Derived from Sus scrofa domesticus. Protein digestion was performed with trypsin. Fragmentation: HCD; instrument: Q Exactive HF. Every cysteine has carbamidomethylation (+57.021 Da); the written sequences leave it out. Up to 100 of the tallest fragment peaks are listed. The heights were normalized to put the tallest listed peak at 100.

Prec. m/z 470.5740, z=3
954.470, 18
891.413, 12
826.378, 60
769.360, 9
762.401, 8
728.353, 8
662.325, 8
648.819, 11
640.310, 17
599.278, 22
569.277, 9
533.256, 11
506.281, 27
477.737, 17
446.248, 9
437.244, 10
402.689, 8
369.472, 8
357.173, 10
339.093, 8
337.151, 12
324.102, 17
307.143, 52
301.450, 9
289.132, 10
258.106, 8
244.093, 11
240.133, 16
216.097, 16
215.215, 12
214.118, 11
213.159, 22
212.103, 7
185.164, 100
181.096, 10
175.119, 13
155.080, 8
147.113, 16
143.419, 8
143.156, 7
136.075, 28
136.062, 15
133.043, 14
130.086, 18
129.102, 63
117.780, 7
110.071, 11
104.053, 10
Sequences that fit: {"LVNEKGEAVYCK": "99%"}
Modified residues: only the fixed ones
Molecular formula: C61H100N16O20S
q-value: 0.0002
Stretches of unproven order: N3-E4, V9-Y10
What each peak is: y1-H2O at 129.102 | y1-NH3 at 130.086 | imm(C(cam)) at 133.043 | imm(Y) at 136.075 | y1 at 147.113 | a2 at 185.164 | b2 at 213.159 | VN internal at 214.118 | NE-CO internal at 216.097 | NE internal at 244.093 | GEA internal at 258.106 | y2-H2O at 289.132 | y2 at 307.143 | YC internal at 324.102 | y8(2+) at 477.737 | y9-H2O(2+) at 533.256 | y4 at 569.277 | y10(2+) at 599.278 | y5 at 640.310 | y11(2+) at 648.819 | y6 at 769.360 | y7 at 826.378 | y8 at 954.470